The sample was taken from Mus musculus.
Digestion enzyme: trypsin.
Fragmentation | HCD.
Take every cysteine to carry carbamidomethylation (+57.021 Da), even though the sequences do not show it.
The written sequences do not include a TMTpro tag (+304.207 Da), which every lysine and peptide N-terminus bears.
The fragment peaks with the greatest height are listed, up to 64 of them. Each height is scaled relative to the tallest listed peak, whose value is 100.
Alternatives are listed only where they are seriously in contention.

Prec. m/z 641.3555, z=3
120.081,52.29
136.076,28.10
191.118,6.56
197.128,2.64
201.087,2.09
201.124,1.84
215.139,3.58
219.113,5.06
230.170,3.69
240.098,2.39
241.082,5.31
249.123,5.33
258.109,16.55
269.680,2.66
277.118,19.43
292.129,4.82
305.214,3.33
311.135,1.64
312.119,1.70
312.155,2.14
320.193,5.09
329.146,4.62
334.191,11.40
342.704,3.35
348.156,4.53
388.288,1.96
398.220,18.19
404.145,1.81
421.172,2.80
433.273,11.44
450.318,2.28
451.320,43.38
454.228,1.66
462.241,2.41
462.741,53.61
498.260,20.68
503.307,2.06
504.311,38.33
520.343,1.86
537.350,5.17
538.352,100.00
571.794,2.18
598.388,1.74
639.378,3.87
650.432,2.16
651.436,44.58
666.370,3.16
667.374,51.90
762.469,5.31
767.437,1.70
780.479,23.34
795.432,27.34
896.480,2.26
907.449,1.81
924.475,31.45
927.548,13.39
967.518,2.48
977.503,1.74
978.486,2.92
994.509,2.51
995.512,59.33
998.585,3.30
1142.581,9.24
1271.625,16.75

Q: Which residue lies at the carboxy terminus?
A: Lysine [K].

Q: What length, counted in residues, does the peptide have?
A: The peptide is 11 residues long.

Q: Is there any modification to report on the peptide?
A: None to report.

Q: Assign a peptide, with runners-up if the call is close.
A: QAYQEAFEISK 99%

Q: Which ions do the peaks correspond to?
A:
451.320  y1
538.352  y2
269.680  y2 2+
651.436  y3
780.479  y4
927.548  y5
998.585  y6
433.273  b1
504.311  b2
667.374  b3
795.432  b4
924.475  b5
995.512  b6
1142.581  b7
1271.625  b8
520.343  y2-H2O
762.469  y4-H2O
907.449  b5-NH3
977.503  b6-H2O
978.486  b6-NH3
639.378  a3
767.437  a4
896.480  a5
967.518  a6
191.118  int(AF-CO)
201.087  int(EA)
201.124  int(IS)
219.113  int(AF)
240.098  int(QE-H2O)
249.123  int(FE-CO)
258.109  int(QE)
277.118  int(FE)
292.129  int(YQ)
311.135  int(QEA-H2O)
329.146  int(QEA)
348.156  int(EAF)
421.172  int(YQE)
120.081  imm. F
136.076  imm. Y
305.214  intact tag

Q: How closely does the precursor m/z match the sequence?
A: Calculated m/z: 641.3554; error: +0.2 ppm.

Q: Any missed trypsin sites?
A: Missed sites: 0.

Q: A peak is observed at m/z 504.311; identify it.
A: m/z 504.311 is labelled b2, which refers to the first 2 residues (QA), charge 1+.